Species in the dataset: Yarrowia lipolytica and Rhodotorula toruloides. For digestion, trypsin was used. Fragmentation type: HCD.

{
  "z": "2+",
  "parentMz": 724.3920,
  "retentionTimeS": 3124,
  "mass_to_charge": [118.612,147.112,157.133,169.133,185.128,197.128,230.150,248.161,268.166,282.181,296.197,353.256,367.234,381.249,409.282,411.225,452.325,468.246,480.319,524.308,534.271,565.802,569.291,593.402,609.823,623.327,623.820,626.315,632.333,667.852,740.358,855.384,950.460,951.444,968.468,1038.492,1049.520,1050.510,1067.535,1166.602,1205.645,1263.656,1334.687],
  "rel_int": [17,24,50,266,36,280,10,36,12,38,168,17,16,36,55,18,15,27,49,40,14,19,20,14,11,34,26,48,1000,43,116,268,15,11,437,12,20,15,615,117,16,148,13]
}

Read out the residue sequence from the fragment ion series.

Converting the precursor at m/z 724.3920 (2+) to neutral mass gives 1446.769 Da.

We read the y series from the C-terminus, starting from water plus a proton (19.018):
y1 147.112: +128.094 = K
y2 248.161: +101.049 = T
y3 411.225: +163.064 = Y
y4 468.246: +57.021 = G
y5 569.291: +101.045 = T
y6 626.315: +57.024 = G
y7 740.358: +114.043 = N
y8 855.384: +115.026 = D
y9 968.468: +113.084 = L/I
y10 1067.535: +99.067 = V
y11 1166.602: +99.067 = V
y12 1263.656: +97.054 = P
y13 1334.687: +71.031 = A
Between the last y ion and the whole peptide (MH+): 113.09 = L/I

The b series goes from the N-terminus, and its starting value is a proton (1.007):
b2 185.128: +184.121 = a gap that could be A + L/I
b3 282.181: +97.053 = P
b4 381.249: +99.068 = V
b5 480.319: +99.070 = V
b6 593.402: +113.083 = L/I

The match is the peptide LAPVVLDNGTGYTK. Its calculated mass is 1446.772 Da. These steps cannot tell L from I.

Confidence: firm
Matched peaks: 147.112 y1 | 157.133 a2 | 169.133 internal PV-CO | 185.128 b2 | 197.128 internal PV | 230.150 y2-H2O | 248.161 y2 | 268.166 internal APV | 282.181 b3 | 296.197 internal PVV | 353.256 a4 | 367.234 internal APVV | 381.249 b4 | 409.282 internal PVVL | 411.225 y3 | 452.325 a5 | 468.246 y4 | 480.319 b5 | 524.308 internal PVVLD | 534.271 y10++ | 569.291 y5 | 593.402 b6 | 623.327 y12-H2O++ | 623.820 y12-NH3++ | 626.315 y6 | 632.333 y12++ | 667.852 y13++ | 740.358 y7 | 855.384 y8 | 950.460 y9-H2O | 951.444 y9-NH3 | 968.468 y9 | 1049.520 y10-H2O | 1050.510 y10-NH3 | 1067.535 y10 | 1166.602 y11 | 1263.656 y12 | 1334.687 y13